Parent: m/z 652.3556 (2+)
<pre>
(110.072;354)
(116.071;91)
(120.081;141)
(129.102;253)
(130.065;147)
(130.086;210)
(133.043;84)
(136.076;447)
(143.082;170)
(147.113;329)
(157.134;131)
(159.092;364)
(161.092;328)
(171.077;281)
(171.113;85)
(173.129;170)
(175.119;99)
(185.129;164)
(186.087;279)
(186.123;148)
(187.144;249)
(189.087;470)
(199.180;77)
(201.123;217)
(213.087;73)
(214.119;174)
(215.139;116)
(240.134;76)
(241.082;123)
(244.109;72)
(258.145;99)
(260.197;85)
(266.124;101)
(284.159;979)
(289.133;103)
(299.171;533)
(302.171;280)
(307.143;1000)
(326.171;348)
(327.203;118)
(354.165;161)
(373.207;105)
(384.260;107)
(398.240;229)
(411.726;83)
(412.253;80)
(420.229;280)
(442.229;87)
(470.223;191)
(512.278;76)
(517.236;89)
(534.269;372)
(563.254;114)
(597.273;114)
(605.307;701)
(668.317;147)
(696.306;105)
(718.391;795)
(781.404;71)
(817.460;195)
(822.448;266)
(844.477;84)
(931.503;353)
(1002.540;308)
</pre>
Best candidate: TSLANVIANIC[+57.0215]K [secure, 99%]
Modifications: carbamidomethylation on C11
Matched intensity: 67%
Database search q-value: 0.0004
Source protein: ATPase WRNIP1 (LOC118273741, A0A9R0DB37)
Protein positions: 156-167
Precursor neutral mass: 1302.697 Da
Order taken from the database: T1-S2
Fragment ions: 147.11 y1, 307.14 y2, 420.23 y3, 534.27 y4, 605.31 y5, 718.39 y6, 817.46 y7, 931.50 y8, 1002.54 y9, 189.09 b2, 302.17 b3, 373.21 b4, 129.10 y1-H2O, 130.09 y1-NH3, 289.13 y2-H2O, 171.08 b2-H2O, 284.16 b3-H2O, 470.22 b5-NH3, 161.09 a2, 157.13 LA-CO internal, 173.13 SL-CO internal, 185.13 LA internal, 186.09 AN internal, 186.12 NV-CO internal, 201.12 SL internal, 214.12 NV internal, 299.17 LAN internal, 327.20 NVI internal, 398.24 LANV internal, 412.25 IANI internal, 133.04 Imm-C(cam)

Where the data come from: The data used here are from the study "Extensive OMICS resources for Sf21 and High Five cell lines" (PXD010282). Species listed for the study: Spodoptera frugiperda and Trichoplusia ni. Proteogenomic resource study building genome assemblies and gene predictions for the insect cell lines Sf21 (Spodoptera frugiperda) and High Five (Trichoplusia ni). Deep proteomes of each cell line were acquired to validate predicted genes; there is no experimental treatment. Sample details: strain: Sf21; material: cells; extract: tryptic peptides, high pH reversed-phase prefractionated; method: MaxQuant Andromeda peak list, HCD FTMS. Proteins were digested with trypsin. Fragment peaks have been charge-reduced to 1+ wherever their charge could be determined.